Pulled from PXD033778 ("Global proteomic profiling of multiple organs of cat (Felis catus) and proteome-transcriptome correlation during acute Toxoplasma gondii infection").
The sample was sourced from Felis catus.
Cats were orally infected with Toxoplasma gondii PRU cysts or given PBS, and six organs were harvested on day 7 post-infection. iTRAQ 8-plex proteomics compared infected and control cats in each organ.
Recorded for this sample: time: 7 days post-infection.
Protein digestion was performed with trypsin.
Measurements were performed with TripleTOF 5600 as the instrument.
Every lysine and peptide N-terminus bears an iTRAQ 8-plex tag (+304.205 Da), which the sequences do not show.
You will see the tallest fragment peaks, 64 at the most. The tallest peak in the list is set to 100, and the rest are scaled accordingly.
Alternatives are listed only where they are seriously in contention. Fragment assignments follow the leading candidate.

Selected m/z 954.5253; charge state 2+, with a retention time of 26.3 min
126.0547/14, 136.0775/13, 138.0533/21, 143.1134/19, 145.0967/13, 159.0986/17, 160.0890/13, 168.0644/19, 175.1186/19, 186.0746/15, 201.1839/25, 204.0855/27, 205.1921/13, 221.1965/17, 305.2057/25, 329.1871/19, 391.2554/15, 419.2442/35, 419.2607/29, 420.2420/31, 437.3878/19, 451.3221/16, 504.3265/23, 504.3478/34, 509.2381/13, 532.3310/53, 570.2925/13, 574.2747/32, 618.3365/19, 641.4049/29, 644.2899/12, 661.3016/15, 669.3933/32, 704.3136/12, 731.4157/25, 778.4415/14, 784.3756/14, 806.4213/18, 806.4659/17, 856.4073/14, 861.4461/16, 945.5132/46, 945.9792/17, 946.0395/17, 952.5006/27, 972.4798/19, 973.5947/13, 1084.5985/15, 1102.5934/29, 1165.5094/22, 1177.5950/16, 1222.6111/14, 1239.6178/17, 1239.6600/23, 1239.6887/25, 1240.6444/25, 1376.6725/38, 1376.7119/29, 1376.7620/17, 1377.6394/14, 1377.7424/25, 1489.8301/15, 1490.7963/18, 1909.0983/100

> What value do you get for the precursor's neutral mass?
1907.036 Da; that is (m/z − 1.00728) times 2.

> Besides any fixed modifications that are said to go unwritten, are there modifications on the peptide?
No reportable modification.

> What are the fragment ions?
y(1) 175.1186
y(6) 618.3365
y(7) 731.4157
y(10) 1102.5934
y(11) 1239.6600
y(12) 1376.7119
b(1) 419.2607
b(2) 532.3310
b(3) 669.3933
b(4) 806.4659
y(10)-H2O 1084.5985
y(11)-NH3 1222.6111
a(1) 391.2554
a(2) 504.3478
a(3) 641.4049
parent-H2O++ 945.5132
internal HELE 509.2381

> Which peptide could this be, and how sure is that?
- NLHHELELGVVMGR	very high, 99%

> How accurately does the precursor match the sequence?
The m/z calculates to 954.5250, so the error is +0.3 ppm.

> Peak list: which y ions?
y1, y6, y7, y10, y11 and y12.

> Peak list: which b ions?
b1, b2, b3 and b4.